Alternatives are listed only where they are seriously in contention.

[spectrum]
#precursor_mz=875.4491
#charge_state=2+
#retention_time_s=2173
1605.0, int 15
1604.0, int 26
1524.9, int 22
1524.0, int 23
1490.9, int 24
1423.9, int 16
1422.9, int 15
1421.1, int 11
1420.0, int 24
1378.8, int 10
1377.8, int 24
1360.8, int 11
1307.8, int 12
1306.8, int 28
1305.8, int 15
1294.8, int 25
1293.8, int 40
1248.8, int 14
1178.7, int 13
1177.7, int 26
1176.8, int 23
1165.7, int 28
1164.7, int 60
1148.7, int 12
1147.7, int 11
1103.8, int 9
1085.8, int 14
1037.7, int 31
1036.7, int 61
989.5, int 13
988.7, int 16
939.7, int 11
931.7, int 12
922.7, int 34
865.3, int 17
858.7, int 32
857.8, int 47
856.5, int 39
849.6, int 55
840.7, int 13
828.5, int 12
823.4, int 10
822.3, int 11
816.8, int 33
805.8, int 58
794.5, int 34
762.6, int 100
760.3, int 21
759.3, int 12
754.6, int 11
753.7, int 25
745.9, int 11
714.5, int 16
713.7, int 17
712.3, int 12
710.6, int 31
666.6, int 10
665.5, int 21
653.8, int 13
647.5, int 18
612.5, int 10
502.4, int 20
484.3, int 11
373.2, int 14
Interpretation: LITEEQNQEYELLK (prob. 0.99)
Matched intensity: 52%
Cleavages seen: 12 of 13
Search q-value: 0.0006
Observed mass: 1748.884 Da
Labelled peaks: {"502.4": "y_4", "665.5": "y_5", "794.5": "y_6", "922.7": "y_7", "1036.7": "y_8", "1164.7": "y_9", "1293.8": "y_10", "1422.9": "y_11", "712.3": "y_11++", "1524.0": "y_12", "762.6": "y_12++", "714.5": "b_6", "828.5": "b_7", "1085.8": "b_9", "1248.8": "b_10", "1377.8": "b_11", "1490.9": "b_12", "1604.0": "b_13", "1147.7": "y_9-NH3", "939.7": "b_8-NH3", "1360.8": "b_11-NH3", "647.5": "y_5-H2O or y_10++", "666.6": "y_5 isotope", "1037.7": "y_8 isotope", "1165.7": "y_9 isotope", "1294.8": "y_10 isotope", "1378.8": "b_11 isotope", "1423.9": "y_11 isotope", "1524.9": "y_12 isotope", "1605.0": "b_13 isotope"}

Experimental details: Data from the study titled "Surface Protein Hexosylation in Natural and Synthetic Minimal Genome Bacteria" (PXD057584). The study covers Mycoplasmoides genitalium G37 and Mycoplasma mycoides subsp. capri str. GM12. The study tests whether the surface protein hexosylation system, which uses hexoses cleaved from exogenous oligosaccharides, is conserved in minimal-genome mycoplasmas, including the synthetic minimal bacterium JCVI-Syn3A. Membrane-enriched proteins were digested and analysed by LC-MS/MS to find hexosylated peptides and sites. The sample: strain: JCVI-Syn3A; material: membrane-enriched cell fraction; genotype: synthetic minimal genome; medium: SP4 medium with 3 mg/mL maltose; time: stationary phase; extract: trypsin/Lys-C digest, C18 cleanup. Peptides were generated by digestion with trypsin. Instrument of acquisition: LTQ Orbitrap Velos Pro. Expect fragment mass errors of up to 0.5 m/z.